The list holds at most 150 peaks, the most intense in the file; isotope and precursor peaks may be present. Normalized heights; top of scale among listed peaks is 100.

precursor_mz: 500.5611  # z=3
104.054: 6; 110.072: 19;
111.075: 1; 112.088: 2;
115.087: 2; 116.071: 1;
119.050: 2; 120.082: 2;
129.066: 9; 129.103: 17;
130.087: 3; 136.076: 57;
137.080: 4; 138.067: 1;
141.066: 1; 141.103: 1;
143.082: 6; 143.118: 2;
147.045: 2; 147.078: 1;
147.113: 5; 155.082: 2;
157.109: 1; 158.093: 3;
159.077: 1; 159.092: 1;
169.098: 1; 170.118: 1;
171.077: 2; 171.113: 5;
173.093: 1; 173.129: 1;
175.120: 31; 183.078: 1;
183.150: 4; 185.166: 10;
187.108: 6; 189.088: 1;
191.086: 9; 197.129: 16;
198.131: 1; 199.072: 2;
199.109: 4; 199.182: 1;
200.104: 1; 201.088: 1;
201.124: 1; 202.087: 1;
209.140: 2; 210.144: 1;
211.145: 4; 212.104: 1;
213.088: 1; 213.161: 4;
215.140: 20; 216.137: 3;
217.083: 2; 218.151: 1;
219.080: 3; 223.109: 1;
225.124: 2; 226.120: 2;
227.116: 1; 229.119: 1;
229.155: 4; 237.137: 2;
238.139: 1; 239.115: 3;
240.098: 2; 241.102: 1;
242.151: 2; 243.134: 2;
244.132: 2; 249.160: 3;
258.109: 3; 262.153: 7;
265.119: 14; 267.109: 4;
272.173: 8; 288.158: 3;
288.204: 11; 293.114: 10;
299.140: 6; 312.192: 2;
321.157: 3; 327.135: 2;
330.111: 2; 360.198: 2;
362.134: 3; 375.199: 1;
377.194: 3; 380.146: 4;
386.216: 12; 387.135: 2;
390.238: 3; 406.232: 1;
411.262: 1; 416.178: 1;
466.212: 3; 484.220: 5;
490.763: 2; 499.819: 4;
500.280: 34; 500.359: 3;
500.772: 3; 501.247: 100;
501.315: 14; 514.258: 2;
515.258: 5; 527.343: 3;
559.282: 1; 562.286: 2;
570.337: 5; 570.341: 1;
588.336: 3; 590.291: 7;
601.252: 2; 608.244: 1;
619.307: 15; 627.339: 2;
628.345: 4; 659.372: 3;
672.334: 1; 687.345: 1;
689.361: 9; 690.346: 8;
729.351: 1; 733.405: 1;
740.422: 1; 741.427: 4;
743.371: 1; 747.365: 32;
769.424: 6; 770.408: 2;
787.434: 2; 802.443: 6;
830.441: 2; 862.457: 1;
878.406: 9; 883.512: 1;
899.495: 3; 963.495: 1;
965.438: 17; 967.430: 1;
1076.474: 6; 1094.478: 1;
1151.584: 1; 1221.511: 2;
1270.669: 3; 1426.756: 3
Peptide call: EIYESMGAGGDKDK
Match confidence: very strong
Mods: none; Elemental formula: C62H98N16O25S; Bond coverage: 10 of 13
Annotated peaks:
ion	m/z
immonium M	104.05
y(1)-H2O	129.10
y(1)-NH3	130.09
immonium Y	136.08
immonium Y 13C	137.08
y(1)	147.11
y(3)-NH3^2	187.11
a(2)	215.14
b(2)-H2O	225.12
b(2)	243.13
y(2)-H2O	244.13
YES-H2O internal	362.13
YES internal	380.15
y(3)	390.24
GDKD internal	416.18
y(5)	562.29
y(6)	619.31
y(7)-H2O	672.33
y(7)	690.35
y(8)-H2O	729.35
y(8)	747.37
y(9)	878.41
y(10)	965.44
y(11)-H2O	1076.47
y(11)	1094.48
b(12)-NH3	1221.51

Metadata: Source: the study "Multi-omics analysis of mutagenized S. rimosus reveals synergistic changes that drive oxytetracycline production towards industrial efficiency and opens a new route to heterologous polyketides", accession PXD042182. Organism of origin: Streptomyces rimosus subsp. rimosus. Protein digestion was performed with trypsin. Which instrument? Q Exactive HF. Peaks come from MaxQuant's processed lists, in which most multiply charged fragments are given as 1+.